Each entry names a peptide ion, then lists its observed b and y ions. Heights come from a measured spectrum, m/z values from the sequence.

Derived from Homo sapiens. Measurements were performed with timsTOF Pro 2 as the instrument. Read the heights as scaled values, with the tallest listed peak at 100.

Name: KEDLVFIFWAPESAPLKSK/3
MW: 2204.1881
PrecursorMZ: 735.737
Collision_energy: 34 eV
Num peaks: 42
234.145 7 y(2)
258.145 4 b(2)
362.240 5 y(3)
365.727 9 y(7)^2
373.172 3 b(3)
423.242 9 b(7)^2
475.324 4 y(4)
478.774 95 y(9)^2
486.256 6 b(4)
496.776 14 b(8)^2
514.293 16 y(10)^2
572.377 15 y(5)
585.324 11 b(5)
589.816 18 b(9)^2
607.332 6 y(11)^2
625.334 18 b(10)^2
643.414 10 y(6)
673.861 1 b(11)^2
680.867 7 y(12)^2
730.446 18 y(7)
732.393 24 b(6)
737.409 10 y(13)^2
738.382 6 b(12)^2
810.943 9 y(14)^2
845.477 23 b(7)
859.488 9 y(8)
860.477 4 y(15)^2
917.019 5 y(16)^2
922.485 4 b(16)^2
956.541 100 y(9)
974.533 6 y(17)^2
986.533 5 b(17)^2
992.545 58 b(8)
1027.578 32 y(10)
1030.049 4 b(18)^2
1039.054 5 y(18)^2
1178.625 16 b(9)
1213.658 5 y(11)
1249.662 9 b(10)
1360.726 3 y(12)
1475.757 3 b(12)
1633.826 2 b(14)

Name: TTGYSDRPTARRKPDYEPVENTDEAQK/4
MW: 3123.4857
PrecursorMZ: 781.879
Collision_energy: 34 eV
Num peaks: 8
423.187 50 b(4)
475.251 67 y(4)
565.770 100 y(10)^2
590.278 76 y(5)
625.246 37 b(6)
934.411 55 y(8)
1130.532 25 y(10)
1422.638 96 y(12)

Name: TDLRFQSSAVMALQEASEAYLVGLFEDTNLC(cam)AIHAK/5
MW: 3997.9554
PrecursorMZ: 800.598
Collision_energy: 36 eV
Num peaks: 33
355.209 44 y(3)
381.201 60 b(6)^2
424.717 68 b(7)^2
468.293 42 y(4)
503.751 71 b(9)^2
539.330 43 y(5)
553.285 55 b(10)^2
618.806 43 b(11)^2
654.324 41 b(12)^2
699.361 72 y(6)
710.866 60 b(13)^2
761.394 52 b(6)
766.382 44 y(13)^2
794.893 100 y(14)^2
812.445 16 y(7)
844.427 62 y(15)^2
848.426 27 b(7)
900.969 46 y(16)^2
926.488 61 y(8)
982.501 80 y(17)^2
1006.495 75 b(9)
1018.020 85 y(18)^2
1027.535 64 y(9)
1100.023 51 b(20)^2
1105.564 30 b(10)
1142.562 14 y(10)
1234.610 40 b(23)^2
1236.604 47 b(11)
1271.605 27 y(11)
1307.641 14 b(12)
1418.673 31 y(12)
1420.725 30 b(13)
1588.779 53 y(14)

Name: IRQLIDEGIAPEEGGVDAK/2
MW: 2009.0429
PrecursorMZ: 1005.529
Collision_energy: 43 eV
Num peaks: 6
333.177 91 y(3)
901.426 100 y(9)
972.463 85 y(10)
1038.594 74 b(9)
1109.631 32 b(10)
1271.611 64 y(13)

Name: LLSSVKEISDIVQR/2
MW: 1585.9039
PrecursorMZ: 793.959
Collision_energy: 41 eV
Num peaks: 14
314.207 46 b(3)
401.239 74 b(4)
500.308 62 b(5)
515.330 55 y(4)
630.357 67 y(5)
717.389 94 y(6)
757.445 100 b(7)
830.473 31 y(7)
870.529 65 b(8)
959.516 74 y(8)
1087.611 77 y(9)
1186.679 40 y(10)
1273.711 43 y(11)
1360.743 96 y(12)

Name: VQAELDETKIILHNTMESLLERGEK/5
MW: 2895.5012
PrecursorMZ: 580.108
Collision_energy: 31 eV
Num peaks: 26
299.171 54 b(3)
366.206 81 y(6)^2
422.748 5 y(7)^2
466.264 43 y(8)^2
507.759 67 b(9)^2
564.301 46 b(10)^2
596.306 58 y(10)^2
618.321 52 y(5)
646.829 69 y(11)^2
703.851 47 y(12)^2
731.405 100 y(6)
772.380 36 y(13)^2
785.368 40 b(7)
828.922 52 y(14)^2
844.489 61 y(7)
885.464 93 y(15)^2
931.521 22 y(8)
942.006 45 y(16)^2
1014.510 19 b(9)
1056.578 35 y(18)^2
1060.563 41 y(9)
1127.594 36 b(10)
1191.604 6 y(10)
1240.678 51 b(11)
1292.651 29 y(11)
1375.705 24 b(24)^2

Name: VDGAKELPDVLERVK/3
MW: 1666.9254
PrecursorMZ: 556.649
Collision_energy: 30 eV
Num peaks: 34
246.181 4 y(2)
272.124 4 b(3)
322.708 42 y(5)^2
343.161 35 b(4)
372.242 39 y(6)^2
402.282 19 y(3)
405.721 51 b(8)^2
429.756 44 y(7)^2
463.235 29 b(9)^2
471.256 18 b(5)
478.282 71 y(8)^2
512.769 42 b(10)^2
531.325 55 y(4)
534.824 44 y(9)^2
599.346 75 y(10)^2
600.299 42 b(6)
633.832 60 b(12)^2
644.409 100 y(5)
663.393 42 y(11)^2
698.912 47 y(12)^2
711.883 50 b(13)^2
713.383 51 b(7)
727.422 52 y(13)^2
743.477 86 y(6)
761.417 29 b(14)^2
784.936 42 y(14)^2
810.436 24 b(8)
858.504 54 y(7)
925.463 60 b(9)
955.557 57 y(8)
1024.531 22 b(10)
1068.641 18 y(9)
1197.684 17 y(10)
1266.658 18 b(12)

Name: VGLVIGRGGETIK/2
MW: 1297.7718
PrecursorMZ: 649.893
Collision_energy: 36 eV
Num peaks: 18
260.197 81 y(2)
270.181 91 b(3)
361.245 32 y(3)
369.250 40 b(4)
482.334 28 b(5)
490.287 64 y(4)
547.309 54 y(5)
604.330 20 y(6)
752.478 21 b(8)
760.431 54 y(7)
817.453 62 y(8)
930.537 85 y(9)
938.542 68 b(10)
1029.605 69 y(10)
1039.589 100 b(11)
1142.689 34 y(11)
1152.674 44 b(12)
1199.711 77 y(12)

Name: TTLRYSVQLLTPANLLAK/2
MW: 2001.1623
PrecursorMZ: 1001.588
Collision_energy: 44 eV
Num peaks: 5
331.234 81 y(3)
726.451 77 y(7)
821.452 64 b(7)
1175.678 64 b(10)
1276.726 100 b(11)

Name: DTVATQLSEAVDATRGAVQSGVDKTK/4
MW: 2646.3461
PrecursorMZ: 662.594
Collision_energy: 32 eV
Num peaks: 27
248.160 41 y(2)
316.150 61 b(3)
367.706 52 y(7)^2
376.255 45 y(3)
387.187 37 b(4)
431.735 57 y(8)^2
488.235 42 b(5)
491.282 47 y(4)
545.299 66 y(11)^2
616.294 52 b(6)
623.349 49 y(12)^2
647.372 31 y(6)
709.392 38 y(14)^2
729.378 40 b(7)
734.404 51 y(7)
766.905 80 y(15)^2
808.400 35 b(16)^2
816.439 73 y(16)^2
851.958 47 y(17)^2
862.463 31 y(8)
916.479 88 y(18)^2
945.452 55 b(9)
959.995 100 y(19)^2
961.531 23 y(9)
1016.537 90 y(20)^2
1080.566 56 y(21)^2
1131.090 39 y(22)^2

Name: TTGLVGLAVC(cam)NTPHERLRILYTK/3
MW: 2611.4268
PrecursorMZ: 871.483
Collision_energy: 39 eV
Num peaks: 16
260.124 41 b(3)
373.208 37 b(4)
472.277 96 b(5)
529.298 49 b(6)
642.382 81 b(7)
713.419 44 b(8)
713.420 84 y(11)^2
812.488 69 b(9)
853.936 77 b(16)^2
900.981 70 y(14)^2
950.515 75 y(15)^2
986.033 35 y(16)^2
1042.575 76 y(17)^2
1071.086 44 y(18)^2
1120.620 100 y(19)^2
1205.673 32 y(21)^2